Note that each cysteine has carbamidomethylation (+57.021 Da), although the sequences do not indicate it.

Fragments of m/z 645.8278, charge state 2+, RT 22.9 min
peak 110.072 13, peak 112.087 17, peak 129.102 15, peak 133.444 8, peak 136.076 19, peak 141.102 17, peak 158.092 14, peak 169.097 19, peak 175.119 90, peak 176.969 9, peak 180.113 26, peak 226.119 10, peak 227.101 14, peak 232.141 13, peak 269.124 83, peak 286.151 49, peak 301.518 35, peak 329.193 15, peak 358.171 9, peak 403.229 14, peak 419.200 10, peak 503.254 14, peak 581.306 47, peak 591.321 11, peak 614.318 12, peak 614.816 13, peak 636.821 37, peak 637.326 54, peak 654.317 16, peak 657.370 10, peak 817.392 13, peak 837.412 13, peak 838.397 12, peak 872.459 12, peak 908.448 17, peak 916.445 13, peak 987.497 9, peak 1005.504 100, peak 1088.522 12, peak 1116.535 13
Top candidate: ERPAAEYVAER (confidence 99%)
Chemical formula: C55H87N17O19
Calculated mass: 1289.6364 Da
Precursor mass error: +3.6 ppm
Bonds covered: 9 of 10
Source protein: M20/M25/M40 family metallo-hydrolase (OGH68_31220, A0ABY6IHW1)
Species: Streptomyces peucetius
Order not shown by the fragments: A5-E6
Peaks accounted for: 112.087 = imm. R-NH3 | 136.076 = imm. Y | 141.102 = int PA-CO | 158.092 = y1-NH3 | 169.097 = int PA | 175.119 = y1 | 269.124 = b2-NH3 | 286.151 = b2 | 358.171 = y3-NH3 | 503.254 = y9(2+) | 581.306 = y10(2+) | 636.821 = p-H2O(2+) | 637.326 = y5 | 654.317 = b6 | 817.392 = b7 | 837.412 = y7 | 908.448 = y8 | 916.445 = b8 | 987.497 = b9 | 1005.504 = y9 | 1116.535 = b10

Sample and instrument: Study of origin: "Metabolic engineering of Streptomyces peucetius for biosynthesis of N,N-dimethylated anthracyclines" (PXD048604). Material from Streptomyces peucetius subsp. caesius was analysed. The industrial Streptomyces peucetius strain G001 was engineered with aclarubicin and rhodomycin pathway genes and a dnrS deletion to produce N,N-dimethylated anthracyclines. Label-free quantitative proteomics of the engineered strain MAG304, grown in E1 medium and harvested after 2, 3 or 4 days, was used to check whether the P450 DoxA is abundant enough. The peptides come from proteins digested with trypsin. The spectra come from Q Exactive HF, and fragmentation was by HCD.